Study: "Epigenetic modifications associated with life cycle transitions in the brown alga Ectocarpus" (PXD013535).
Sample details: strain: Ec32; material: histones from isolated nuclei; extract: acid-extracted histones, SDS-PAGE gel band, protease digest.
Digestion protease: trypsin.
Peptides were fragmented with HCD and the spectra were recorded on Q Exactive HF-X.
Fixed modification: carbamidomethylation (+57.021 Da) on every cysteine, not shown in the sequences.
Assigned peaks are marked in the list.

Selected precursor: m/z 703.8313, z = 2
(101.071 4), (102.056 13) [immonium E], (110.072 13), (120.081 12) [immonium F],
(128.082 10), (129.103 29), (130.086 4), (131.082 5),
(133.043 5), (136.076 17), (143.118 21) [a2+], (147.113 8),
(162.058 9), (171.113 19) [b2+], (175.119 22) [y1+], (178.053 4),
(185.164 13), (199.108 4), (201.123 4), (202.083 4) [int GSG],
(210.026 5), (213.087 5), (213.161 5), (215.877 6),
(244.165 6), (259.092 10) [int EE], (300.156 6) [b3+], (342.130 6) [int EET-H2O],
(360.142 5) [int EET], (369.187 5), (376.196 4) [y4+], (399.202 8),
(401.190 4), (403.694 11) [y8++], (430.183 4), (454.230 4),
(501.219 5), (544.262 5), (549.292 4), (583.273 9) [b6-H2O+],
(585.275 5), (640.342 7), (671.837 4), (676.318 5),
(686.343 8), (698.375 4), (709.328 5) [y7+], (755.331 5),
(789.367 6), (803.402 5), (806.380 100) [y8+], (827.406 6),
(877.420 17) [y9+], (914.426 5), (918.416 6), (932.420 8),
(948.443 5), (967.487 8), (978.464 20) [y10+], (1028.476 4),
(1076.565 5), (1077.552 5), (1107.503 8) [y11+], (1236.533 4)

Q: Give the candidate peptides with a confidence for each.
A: {"GLEETAPGFEGSGR": "very high, 99%"}